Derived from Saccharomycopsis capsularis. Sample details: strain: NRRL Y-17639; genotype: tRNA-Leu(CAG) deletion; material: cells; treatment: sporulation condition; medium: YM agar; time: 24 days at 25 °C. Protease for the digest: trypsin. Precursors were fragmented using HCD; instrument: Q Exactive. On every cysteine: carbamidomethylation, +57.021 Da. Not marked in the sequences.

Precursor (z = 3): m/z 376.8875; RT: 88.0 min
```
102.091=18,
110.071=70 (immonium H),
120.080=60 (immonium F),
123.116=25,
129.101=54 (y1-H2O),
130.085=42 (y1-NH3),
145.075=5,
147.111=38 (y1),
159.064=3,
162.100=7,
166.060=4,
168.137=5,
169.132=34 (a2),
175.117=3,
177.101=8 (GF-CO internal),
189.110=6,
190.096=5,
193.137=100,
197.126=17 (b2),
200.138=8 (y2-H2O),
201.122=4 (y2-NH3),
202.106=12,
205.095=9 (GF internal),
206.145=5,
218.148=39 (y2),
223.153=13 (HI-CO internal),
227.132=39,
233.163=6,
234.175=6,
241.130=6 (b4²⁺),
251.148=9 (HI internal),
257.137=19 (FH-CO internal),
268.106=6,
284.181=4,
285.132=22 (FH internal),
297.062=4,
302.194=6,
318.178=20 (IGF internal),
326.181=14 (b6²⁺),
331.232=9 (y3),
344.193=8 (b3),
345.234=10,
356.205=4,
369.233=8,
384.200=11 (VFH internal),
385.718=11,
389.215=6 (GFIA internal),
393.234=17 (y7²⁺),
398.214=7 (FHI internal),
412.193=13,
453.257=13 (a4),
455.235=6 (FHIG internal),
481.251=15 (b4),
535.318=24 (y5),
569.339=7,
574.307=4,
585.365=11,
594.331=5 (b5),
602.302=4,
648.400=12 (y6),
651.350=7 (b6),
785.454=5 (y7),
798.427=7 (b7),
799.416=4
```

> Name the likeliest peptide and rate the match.
PVFHIGFIAK (prob. 0.99)